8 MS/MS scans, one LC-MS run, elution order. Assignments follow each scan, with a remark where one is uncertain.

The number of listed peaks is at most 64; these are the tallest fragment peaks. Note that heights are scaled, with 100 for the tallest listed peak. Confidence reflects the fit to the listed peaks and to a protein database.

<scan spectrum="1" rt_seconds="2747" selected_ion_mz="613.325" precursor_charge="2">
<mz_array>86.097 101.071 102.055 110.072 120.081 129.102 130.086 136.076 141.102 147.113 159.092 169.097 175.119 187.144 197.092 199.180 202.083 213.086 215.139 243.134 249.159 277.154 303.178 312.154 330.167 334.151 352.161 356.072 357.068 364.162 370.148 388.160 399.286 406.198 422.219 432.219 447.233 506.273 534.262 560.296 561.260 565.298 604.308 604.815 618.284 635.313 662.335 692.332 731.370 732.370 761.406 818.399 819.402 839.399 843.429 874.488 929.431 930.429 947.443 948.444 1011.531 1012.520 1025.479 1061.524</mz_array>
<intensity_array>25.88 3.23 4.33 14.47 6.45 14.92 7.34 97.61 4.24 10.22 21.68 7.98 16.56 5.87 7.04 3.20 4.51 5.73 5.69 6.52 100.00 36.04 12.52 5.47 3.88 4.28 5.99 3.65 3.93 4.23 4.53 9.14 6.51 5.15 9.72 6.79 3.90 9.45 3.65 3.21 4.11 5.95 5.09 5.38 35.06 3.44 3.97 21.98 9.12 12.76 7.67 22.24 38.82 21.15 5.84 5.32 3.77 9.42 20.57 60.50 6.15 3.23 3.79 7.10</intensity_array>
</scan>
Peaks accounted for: 86.10 = imm L/I, 102.06 = imm E, 110.07 = imm H, 129.10 = y1-H2O, 130.09 = y1-NH3, 147.11 = y1, 197.09 = b2-H2O, 334.15 = b3-H2O, 352.16 = b3, 447.23 = b4-H2O, 506.27 = y9 2+, 604.82 = prec-NH3 2+, 662.34 = y6, 761.41 = y7, 874.49 = y8, 1061.52 = b10-H2O
Peptide call: [+42.0106]-TAHIVLEDGTK (35%)

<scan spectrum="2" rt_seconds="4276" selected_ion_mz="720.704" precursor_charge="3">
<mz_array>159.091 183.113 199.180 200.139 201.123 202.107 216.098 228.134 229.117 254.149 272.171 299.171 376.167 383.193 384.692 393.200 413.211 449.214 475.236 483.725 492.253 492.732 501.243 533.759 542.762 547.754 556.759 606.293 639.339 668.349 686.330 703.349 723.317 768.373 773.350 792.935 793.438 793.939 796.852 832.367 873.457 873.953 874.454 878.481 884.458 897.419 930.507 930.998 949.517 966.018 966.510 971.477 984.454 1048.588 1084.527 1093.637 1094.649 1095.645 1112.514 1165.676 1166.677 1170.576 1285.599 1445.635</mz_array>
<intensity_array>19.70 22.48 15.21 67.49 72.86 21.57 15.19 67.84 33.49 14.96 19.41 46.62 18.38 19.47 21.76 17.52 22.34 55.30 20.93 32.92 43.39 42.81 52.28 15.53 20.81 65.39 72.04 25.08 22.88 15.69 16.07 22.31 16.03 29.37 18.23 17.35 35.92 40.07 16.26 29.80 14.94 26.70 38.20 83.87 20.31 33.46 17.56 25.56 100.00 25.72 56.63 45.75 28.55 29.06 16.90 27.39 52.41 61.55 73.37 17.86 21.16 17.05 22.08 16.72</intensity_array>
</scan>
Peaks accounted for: none made
Peptide call: none found

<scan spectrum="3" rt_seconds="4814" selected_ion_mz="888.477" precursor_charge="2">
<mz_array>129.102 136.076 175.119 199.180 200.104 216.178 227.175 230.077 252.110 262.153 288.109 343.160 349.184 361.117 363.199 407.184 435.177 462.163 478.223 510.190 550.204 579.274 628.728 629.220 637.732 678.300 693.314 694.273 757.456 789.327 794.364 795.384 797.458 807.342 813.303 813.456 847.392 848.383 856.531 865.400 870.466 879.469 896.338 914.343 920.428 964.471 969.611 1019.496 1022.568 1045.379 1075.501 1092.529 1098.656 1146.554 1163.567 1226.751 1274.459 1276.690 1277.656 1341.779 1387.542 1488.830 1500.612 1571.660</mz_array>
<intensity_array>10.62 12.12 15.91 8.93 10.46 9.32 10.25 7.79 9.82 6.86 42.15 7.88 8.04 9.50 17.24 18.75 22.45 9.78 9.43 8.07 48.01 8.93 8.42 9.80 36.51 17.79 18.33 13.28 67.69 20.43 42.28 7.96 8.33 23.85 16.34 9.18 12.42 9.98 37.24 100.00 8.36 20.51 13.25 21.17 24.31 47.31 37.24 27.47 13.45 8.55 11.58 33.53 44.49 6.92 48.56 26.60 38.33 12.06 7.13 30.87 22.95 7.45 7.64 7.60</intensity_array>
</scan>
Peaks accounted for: none made
Peptide call: not identified

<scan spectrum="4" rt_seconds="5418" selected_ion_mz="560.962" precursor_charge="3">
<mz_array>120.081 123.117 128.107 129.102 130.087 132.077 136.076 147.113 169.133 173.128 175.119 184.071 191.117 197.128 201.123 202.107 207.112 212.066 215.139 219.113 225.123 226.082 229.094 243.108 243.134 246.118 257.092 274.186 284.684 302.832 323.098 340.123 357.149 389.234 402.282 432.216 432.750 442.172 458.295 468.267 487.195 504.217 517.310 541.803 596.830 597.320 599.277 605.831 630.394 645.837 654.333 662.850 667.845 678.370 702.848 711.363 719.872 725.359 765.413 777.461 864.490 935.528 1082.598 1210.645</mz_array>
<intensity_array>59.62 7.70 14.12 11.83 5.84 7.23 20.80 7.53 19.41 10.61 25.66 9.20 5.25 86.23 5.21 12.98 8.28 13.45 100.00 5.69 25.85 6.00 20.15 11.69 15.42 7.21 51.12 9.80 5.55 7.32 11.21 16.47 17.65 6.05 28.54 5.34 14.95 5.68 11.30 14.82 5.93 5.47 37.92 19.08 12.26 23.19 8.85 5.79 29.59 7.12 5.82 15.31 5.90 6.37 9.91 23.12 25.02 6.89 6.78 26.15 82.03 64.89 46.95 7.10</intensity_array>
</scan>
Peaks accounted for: 120.08 = imm F, 175.12 = y1, 191.12 = FA-CO internal, 215.14 = a2, 219.11 = FA internal, 225.12 = b2-H2O, 229.09 = NN internal, 243.11 = NQ internal, 243.13 = b2, 274.19 = y2, 357.15 = NNQ internal, 389.23 = y6 2+, 402.28 = y3, 432.75 = y7 2+, 468.27 = y8 2+, 504.22 = NNQF internal, 517.31 = y4, 541.80 = y9 2+, 596.83 = y10-H2O 2+, 597.32 = y10-NH3 2+, 599.28 = b5, 605.83 = y10 2+, 630.39 = y5, 654.33 = y11-NH3 2+, 662.85 = y11 2+, 711.36 = y12-NH3 2+, 719.87 = y12 2+, 777.46 = y6, 864.49 = y7, 935.53 = y8, 1082.60 = y9, 1210.65 = y10
Peptide call: [+27.9949]-TLNNQFASFIDKVR (80%) or T[+27.9949]LNNQFASFIDKVR (5%)

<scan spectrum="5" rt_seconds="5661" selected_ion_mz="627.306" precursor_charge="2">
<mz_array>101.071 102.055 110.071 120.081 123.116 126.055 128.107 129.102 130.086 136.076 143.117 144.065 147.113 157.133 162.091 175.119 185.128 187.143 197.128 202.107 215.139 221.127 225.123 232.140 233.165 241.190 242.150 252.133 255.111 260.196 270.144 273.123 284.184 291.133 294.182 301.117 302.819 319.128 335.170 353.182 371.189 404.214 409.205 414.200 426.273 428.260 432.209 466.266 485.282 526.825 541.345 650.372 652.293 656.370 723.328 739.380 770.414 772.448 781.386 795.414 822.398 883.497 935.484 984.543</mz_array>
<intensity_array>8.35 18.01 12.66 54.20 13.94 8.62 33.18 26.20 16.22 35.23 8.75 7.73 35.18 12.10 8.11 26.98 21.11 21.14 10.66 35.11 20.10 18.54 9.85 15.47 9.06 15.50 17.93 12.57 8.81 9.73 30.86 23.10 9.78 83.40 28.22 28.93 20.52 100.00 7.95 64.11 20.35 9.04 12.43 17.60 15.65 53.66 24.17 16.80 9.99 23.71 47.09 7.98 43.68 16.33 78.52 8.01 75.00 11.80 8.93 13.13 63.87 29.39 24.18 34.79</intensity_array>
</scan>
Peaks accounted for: 102.06 = imm E, 120.08 = imm F, 129.10 = y1-H2O, 130.09 = y1-NH3, 144.07 = a1, 147.11 = y1, 291.13 = a2, 294.18 = y2, 301.12 = b2-H2O, 319.13 = b2, 404.21 = a3, 409.21 = y3, 414.20 = b3-H2O, 432.21 = b3, 652.29 = y6, 723.33 = y7, 822.40 = y8, 935.48 = y9
Peptide call: [+42.0106]-EFLVAGGEDFK (70%)

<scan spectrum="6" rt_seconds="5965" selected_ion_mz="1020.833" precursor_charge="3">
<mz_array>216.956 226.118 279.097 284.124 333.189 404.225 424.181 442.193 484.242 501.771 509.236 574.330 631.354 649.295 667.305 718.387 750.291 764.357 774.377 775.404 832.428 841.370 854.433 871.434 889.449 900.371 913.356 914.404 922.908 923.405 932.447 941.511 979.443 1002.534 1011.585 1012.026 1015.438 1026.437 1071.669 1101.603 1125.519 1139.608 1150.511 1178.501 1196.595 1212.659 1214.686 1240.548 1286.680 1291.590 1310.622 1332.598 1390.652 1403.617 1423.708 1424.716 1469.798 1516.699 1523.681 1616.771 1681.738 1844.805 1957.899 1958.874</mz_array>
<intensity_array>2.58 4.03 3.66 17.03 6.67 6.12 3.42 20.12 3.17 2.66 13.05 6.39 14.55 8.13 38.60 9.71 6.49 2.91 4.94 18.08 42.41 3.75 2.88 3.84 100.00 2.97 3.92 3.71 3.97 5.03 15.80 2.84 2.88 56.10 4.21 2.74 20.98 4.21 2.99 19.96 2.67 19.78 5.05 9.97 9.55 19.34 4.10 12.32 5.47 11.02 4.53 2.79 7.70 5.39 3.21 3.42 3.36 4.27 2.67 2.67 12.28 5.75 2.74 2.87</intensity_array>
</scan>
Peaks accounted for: 226.12 = PQ internal, 279.10 = DY internal, 284.12 = PGE internal, 333.19 = y3, 404.23 = y4, 424.18 = b5-H2O, 442.19 = b5, 501.77 = y12 2+, 509.24 = PGEPQ internal, 574.33 = y6, 631.35 = y7, 649.30 = b7-H2O, 667.31 = b7, 718.39 = y8, 764.36 = b8, 775.40 = y9, 832.43 = y10, 871.43 = y11-H2O, 889.45 = y11, 932.45 = b10, 1002.53 = y12, 1101.60 = y13, 1196.60 = y25 2+, 1214.69 = y14, 1332.60 = b14, 1681.74 = b17, 1844.81 = b18, 1957.90 = b19
Peptide call: ASPGEPQPPAPDTSSFDYLVIGGGSGGLASAR via the M+2 peak (99%)
Monoisotopic mass: 3057.4680 Da

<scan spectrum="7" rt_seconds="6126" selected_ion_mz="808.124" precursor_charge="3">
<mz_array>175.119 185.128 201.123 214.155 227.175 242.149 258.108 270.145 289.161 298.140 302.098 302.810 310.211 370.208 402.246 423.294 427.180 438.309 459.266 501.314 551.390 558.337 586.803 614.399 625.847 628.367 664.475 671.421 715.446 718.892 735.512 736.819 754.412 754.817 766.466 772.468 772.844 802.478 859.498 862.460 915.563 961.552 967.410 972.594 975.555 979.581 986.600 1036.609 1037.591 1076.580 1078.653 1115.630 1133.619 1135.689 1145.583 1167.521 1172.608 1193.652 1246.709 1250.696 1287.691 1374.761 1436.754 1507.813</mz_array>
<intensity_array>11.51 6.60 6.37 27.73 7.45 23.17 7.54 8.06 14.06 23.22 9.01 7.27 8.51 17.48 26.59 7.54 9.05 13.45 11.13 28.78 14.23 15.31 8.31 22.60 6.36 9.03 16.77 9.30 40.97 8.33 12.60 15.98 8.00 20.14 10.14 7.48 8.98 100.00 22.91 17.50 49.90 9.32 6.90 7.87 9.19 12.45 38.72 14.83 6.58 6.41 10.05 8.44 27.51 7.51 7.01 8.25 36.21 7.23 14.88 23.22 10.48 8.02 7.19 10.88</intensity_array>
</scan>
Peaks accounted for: 175.12 = y1, 185.13 = IA internal, 201.12 = LS internal, 227.18 = II internal, 258.11 = GEA internal, 289.16 = y2, 302.10 = ED[+57.0215] internal, 310.21 = PLV internal, 402.25 = y3, 423.29 = PLVI internal, 438.31 = b4, 501.31 = y4, 551.39 = b5, 614.40 = y5, 625.85 = b11 2+, 664.48 = b6, 715.45 = y6, 718.89 = b13 2+, 735.51 = b7, 754.41 = b14 2+, 802.48 = y7, 915.56 = y8, 986.60 = y9, 1036.61 = b9, 1115.63 = y10, 1135.69 = b10, 1250.70 = b11, 1287.69 = y12, 1436.75 = b13, 1507.81 = b14
Peptide call: KPLVIIAED[+57.0215]VDGEALSTLVLNR (25%) or KPLVIIAE[+57.0215]DVDGEALSTLVLNR (25%) or KPLVIIAEDVD[+57.0215]GEALSTLVLNR (15%) or KPLVIIAEDVDGE[+57.0215]ALSTLVLNR (5%)

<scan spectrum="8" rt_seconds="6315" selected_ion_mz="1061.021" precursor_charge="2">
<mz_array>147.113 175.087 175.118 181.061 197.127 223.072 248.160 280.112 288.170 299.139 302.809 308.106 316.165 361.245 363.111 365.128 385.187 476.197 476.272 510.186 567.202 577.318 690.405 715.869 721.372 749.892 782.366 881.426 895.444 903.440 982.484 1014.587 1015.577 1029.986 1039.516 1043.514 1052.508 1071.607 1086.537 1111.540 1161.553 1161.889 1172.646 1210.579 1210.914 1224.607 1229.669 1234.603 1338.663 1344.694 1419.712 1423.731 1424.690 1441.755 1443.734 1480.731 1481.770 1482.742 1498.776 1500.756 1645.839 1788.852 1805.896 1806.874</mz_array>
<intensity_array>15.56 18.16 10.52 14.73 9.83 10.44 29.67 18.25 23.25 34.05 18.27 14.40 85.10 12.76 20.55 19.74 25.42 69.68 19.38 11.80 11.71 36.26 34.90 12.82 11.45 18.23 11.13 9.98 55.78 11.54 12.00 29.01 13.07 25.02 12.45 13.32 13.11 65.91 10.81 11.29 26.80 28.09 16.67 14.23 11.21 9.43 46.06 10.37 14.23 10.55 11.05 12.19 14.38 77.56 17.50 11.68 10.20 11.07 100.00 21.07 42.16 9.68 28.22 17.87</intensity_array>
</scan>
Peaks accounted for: 147.11 = y1, 248.16 = y2, 280.11 = C[+57.0215]F-CO internal, 288.17 = a2, 308.11 = C[+57.0215]F internal, 316.17 = b2, 361.25 = y3, 363.11 = W[+15.9949]C[+57.0215] internal, 365.13 = C[+57.0215]FG internal, 476.20 = b3, 476.27 = y4, 567.20 = W[+15.9949]C[+57.0215]FG internal, 577.32 = y5, 690.41 = y6, 721.37 = y14 2+, 749.89 = y15 2+, 903.44 = y17 2+, 1014.59 = y9, 1052.51 = prec-NH3 2+, 1071.61 = y10, 1172.65 = y11, 1229.67 = y12, 1344.69 = y13, 1423.73 = y14-H2O, 1441.76 = y14, 1481.77 = y15-NH3, 1498.78 = y15, 1645.84 = y16, 1788.85 = y17-NH3, 1805.90 = y17
Peptide call: IW[+15.9949]C[+57.0215]FGPDGTGPNILTDITK (75%)

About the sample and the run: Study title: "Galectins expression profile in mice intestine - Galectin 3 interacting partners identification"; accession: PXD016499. The sample comes from Mus musculus. Proteins were digested with trypsin. Fragmentation technique: HCD.